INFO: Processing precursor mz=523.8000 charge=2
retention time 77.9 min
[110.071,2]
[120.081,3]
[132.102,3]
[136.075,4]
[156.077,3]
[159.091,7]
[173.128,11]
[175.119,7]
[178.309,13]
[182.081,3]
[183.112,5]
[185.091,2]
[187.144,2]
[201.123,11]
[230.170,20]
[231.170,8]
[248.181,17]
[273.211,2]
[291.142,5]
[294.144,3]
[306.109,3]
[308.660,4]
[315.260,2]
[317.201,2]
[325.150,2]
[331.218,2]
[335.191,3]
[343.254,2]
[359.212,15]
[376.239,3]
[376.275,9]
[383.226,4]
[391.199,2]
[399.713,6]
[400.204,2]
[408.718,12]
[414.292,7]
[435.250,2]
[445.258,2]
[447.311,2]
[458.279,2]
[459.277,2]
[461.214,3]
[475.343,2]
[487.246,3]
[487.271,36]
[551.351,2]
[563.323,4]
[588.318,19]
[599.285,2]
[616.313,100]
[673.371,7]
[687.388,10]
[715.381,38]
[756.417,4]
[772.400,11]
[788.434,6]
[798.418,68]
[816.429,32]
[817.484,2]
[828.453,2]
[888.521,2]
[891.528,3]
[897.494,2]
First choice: [+229.1629]-EQEVTVL
How sure: secure
Alternatives: -
Elemental formula: C43[13C]4H80N9[15N]O16; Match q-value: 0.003; Protein: Myosin-11 (Myh11, O08638); Residues: 1173-1179; Organism: Mus musculus; Observed mass: 1045.585 Da; Stretches of unproven order: none
Fragment matches: y1 (132.10), int VT-CO (173.13), int VT-H2O (183.11), int VT (201.12), whole tag (230.17), y2 (231.17), a1 (331.22), b1 (359.21), a2 (459.28), b2 (487.27), a3 (588.32), b3-NH3 (599.29), b3 (616.31), a4 (687.39), b4 (715.38), a5 (788.43), b5-H2O (798.42), b5 (816.43), b6-H2O (897.49)

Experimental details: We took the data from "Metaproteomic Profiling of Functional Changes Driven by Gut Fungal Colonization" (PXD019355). Organism: Mus musculus. The proteins had been digested by trypsin. How were the spectra acquired? On Orbitrap Fusion Lumos, using HCD.